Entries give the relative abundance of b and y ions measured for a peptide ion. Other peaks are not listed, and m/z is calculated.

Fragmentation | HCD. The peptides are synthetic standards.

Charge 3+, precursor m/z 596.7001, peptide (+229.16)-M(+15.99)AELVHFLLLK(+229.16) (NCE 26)
376.276	47	y1
431.802	2	y5^2+
463.752	96	b6^2+
489.360	68	y2
500.331	31	y6^2+
537.286	97	b7^2+
549.865	1	y7^2+
577.285	3	b3
593.828	100	b8^2+
602.444	67	y3
650.370	74	b9^2+
690.369	6	b4
706.912	22	b10^2+
715.528	60	y4
789.438	39	b5
862.596	41	y5
926.497	5	b6
999.655	3	y6

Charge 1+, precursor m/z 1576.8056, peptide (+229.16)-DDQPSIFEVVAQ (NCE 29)
218.114	2	y2
317.182	1	y3
345.197	18	b1
416.250	1	y4
460.224	100	b2
588.283	88	b3
685.335	11	b4
772.367	34	b5
885.452	69	b6
989.530	6	y9
1032.520	31	b7
1161.562	56	b8
1260.631	44	b9
1359.699	27	b10
1430.736	12	b11

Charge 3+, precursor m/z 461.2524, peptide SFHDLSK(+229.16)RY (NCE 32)
182.081	18	y1
235.108	5	b2
372.167	4	b3
391.740	7	y4^2+
448.282	54	y5^2+
505.795	100	y6^2+
574.325	100	y7^2+
647.859	6	y8^2+

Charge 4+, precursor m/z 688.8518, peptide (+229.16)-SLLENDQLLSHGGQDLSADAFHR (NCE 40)
175.119	89	y1
312.178	24	y2
317.202	28	b1
323.159	5	y5^2+
430.286	82	b2
459.246	23	y3
530.283	94	y4
543.370	100	b3
580.278	6	y10^2+
645.310	47	y5
672.413	78	b4
705.829	8	y13^2+
716.347	31	y6
768.915	6	b12^2+
786.456	19	b5
797.425	6	b13^2+
803.379	63	y7
901.483	57	b6
916.464	18	y8
918.968	26	b15^2+
1029.541	29	b7
1031.490	9	y9
1142.625	20	b8
1255.710	13	b9
1273.592	18	y12

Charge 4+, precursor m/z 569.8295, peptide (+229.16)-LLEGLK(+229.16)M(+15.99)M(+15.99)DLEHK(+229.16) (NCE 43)
257.171	69	y2^2+
321.692	6	y3^2+
343.254	24	b1
376.276	100	y1
378.234	5	y4^2+
435.748	2	y5^2+
456.338	19	b2
513.335	57	y2
556.876	49	b6^2+
585.381	17	b3
630.393	3	b7^2+
642.402	37	b4
755.486	11	b5
761.425	2	b9^2+
870.488	2	y5

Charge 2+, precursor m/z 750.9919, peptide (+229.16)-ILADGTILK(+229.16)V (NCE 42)
343.254	100	b1
430.294	1	y6^2+
456.338	52	b2
475.344	42	y2
527.375	23	b3
588.428	35	y3
642.402	59	b4
692.452	6	b9^2+
699.424	16	b5
800.472	38	b6
802.560	4	y5
859.581	29	y6
913.556	19	b7
974.608	10	y7
1026.640	12	b8
1045.646	12	y8
1158.729	14	y9

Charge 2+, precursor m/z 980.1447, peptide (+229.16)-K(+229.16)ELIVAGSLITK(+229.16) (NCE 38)
376.276	87	y1
477.323	100	y2
556.876	12	b6^2+
585.387	23	b7^2+
587.428	60	b1
590.407	39	y3
628.903	51	b8^2+
685.445	19	b9^2+
703.492	14	y4
716.471	73	b2
790.524	12	y5
792.510	8	b11^2+
829.555	77	b3
847.545	44	y6
918.582	49	y7
942.639	93	b4
1017.651	42	y8
1041.707	54	b5
1112.744	39	b6
1130.735	14	y9
1169.766	12	b7
1243.819	21	y10
1256.798	31	b8
1369.882	20	b9
1372.861	15	y11

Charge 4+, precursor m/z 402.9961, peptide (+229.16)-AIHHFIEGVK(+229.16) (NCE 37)
276.179	2	b3^2+
301.207	7	b1
331.208	8	y4^2+
344.708	58	b4^2+
376.276	100	y1
414.291	19	b2
418.242	24	b5^2+
461.284	2	y6^2+
474.784	4	b6^2+
475.344	4	y2
532.366	7	y3
539.306	2	b7^2+
551.350	80	b3
567.817	2	b8^2+
661.408	2	y4
688.409	7	b4

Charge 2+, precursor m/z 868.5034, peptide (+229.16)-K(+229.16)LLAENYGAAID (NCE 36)
247.129	6	y2
564.363	59	b6^2+
587.428	9	b1
645.895	30	b7^2+
674.405	100	b8^2+
700.512	6	b2
709.924	57	b9^2+
745.443	16	b10^2+
813.596	8	b3
884.633	5	b4
1013.676	5	b5
1127.719	7	b6
1290.782	1	b7
1347.804	3	b8
1418.841	2	b9
1489.878	2	b10

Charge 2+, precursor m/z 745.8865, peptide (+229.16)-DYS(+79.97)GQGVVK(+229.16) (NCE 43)
345.197	100	b1
376.276	68	y1
475.344	36	y2
508.260	16	b2
574.413	6	y3
631.434	17	y4
759.493	2	y5
816.514	6	y6